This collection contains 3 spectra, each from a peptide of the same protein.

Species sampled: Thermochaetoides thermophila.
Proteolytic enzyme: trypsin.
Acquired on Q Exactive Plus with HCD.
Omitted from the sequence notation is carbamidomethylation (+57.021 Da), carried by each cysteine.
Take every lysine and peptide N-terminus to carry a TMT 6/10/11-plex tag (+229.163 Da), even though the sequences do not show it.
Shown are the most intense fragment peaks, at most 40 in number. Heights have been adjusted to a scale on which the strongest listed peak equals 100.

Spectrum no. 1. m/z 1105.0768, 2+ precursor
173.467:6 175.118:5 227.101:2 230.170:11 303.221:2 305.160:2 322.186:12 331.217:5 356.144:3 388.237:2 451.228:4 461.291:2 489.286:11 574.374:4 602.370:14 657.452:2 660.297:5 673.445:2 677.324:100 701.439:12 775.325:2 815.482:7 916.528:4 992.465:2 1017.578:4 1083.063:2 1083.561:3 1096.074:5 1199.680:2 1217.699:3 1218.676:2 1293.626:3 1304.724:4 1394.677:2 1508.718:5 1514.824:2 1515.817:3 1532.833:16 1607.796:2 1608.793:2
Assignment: TGTLVNTTSLSIDPEEFR
Reliability: 99%
Lower-ranked matches: none found
Fragment annotation: {"y1": 175.118, "int(PE)": 227.101, "intact tag": 230.170, "a1": 303.221, "y2-17": 305.160, "y2": 322.186, "b1": 331.217, "int(PEE)": 356.144, "b2": 388.237, "y3": 451.228, "a3": 461.291, "b3": 489.286, "a4": 574.374, "b4": 602.370, "y5-17": 660.297, "a5": 673.445, "y5": 677.324, "b5": 701.439, "y6-17": 775.325, "b6": 815.482, "b7": 916.528, "y8": 992.465, "b8": 1017.578, "prec-18(2+)": 1096.074, "b10-18": 1199.680, "b10": 1217.699, "y11": 1293.626, "b11": 1304.724, "y12": 1394.677, "y13": 1508.718, "b13-18": 1514.824, "b13-17": 1515.817, "b13": 1532.833, "y14": 1607.796, "y14 M+1": 1608.793}

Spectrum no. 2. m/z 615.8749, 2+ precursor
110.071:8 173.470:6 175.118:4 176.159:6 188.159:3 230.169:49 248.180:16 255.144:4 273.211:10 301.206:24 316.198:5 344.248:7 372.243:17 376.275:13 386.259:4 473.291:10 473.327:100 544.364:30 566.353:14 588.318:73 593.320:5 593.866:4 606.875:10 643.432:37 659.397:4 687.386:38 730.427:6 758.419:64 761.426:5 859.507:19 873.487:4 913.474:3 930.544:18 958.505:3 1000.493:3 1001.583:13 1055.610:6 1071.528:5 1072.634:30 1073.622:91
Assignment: AATDVAPK
Reliability: 99%
Lower-ranked matches: none found
Fragment annotation: {"intact tag": 230.169, "a1": 273.211, "b1": 301.206, "a2": 344.248, "b2": 372.243, "y1": 376.275, "b3": 473.291, "y2": 473.327, "y3": 544.364, "b4": 588.318, "prec-18(2+)": 606.875, "y4": 643.432, "b5": 687.386, "a6": 730.427, "b6": 758.419, "y6": 859.507, "y7": 930.544}

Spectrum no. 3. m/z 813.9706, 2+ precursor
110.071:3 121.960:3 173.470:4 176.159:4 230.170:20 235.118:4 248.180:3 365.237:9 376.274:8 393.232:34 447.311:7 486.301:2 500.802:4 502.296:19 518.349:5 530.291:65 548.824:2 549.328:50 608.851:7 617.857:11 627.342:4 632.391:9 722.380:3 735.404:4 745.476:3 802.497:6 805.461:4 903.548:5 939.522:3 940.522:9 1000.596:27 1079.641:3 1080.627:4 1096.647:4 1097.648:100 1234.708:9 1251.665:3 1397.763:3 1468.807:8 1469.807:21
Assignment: YHPPTGINAAK
Reliability: 99%
Lower-ranked matches: none found
Fragment annotation: {"Imm-H": 110.071, "intact tag": 230.170, "int(HP)": 235.118, "a1": 365.237, "y1": 376.274, "b1": 393.232, "y2": 447.311, "y8(2+)": 500.802, "a2": 502.296, "y3": 518.349, "b2": 530.291, "y9(2+)": 549.328, "y10-18(2+)": 608.851, "y10(2+)": 617.857, "b3": 627.342, "y4": 632.391, "y5": 745.476, "y6": 802.497, "prec-17(2+)": 805.461, "y7": 903.548, "y8": 1000.596, "y9-18": 1079.641, "y9-17": 1080.627, "y9": 1097.648, "y10": 1234.708, "b10": 1251.665}

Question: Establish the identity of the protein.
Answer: Putative chaperone binding protein (CTHT_0043630, G0S8W2, Chaetomium thermophilum).

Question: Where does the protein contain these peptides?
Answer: YHPPTGINAAK (165-175), AATDVAPK (176-183), TGTLVNTTSLSIDPEEFR (189-206).

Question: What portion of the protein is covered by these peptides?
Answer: Sequence coverage is 6% (37 of 654 residues).